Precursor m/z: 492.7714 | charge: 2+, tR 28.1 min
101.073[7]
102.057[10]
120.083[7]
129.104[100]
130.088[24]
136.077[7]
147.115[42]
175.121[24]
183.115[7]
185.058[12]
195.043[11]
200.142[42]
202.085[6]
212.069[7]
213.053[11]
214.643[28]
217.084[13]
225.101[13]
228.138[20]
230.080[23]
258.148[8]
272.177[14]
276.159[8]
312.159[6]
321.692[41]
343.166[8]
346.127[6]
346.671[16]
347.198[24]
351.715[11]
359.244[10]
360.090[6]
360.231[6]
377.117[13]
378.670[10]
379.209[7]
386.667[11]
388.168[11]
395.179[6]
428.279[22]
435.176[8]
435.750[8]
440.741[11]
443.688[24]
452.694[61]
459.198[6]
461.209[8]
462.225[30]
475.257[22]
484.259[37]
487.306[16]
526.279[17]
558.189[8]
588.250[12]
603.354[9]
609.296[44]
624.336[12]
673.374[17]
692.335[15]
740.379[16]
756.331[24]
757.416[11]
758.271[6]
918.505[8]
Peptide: NLDVDRPR, probability 0.99
Mods: none
Formula: C40H69N15O14
Calculated monoisotopic mass: 983.5148 Da
Explained intensity: 24%
Cleavages seen: 6 of 7
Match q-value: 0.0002
Order not fixed by the main ion series: V4-D5
Identified fragments:
200.142 → a2
321.692 → y5++
484.259 → precursor-NH3++
175.121 → y1
428.279 → y3
228.138 → b2
526.279 → y4-NH3
740.379 → y6-NH3
272.177 → y2
435.750 → y7++
343.166 → b3
379.209 → y6++
Apparently also in the isolation window: SHYAESQGEQALR/3 at m/z 492.57, with b2 225.101, y3 359.244, b3 388.168, y4 487.306, b5 588.250, y6 673.374

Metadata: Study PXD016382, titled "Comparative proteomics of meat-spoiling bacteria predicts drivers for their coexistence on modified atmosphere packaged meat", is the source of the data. Conditions of this sample: material: bacterial cells; medium: meat simulation medium; time: exponential growth phase. Peptides were generated by digestion with trypsin. The measurements used Q Exactive HF-X as the mass spectrometer and HCD for fragmentation.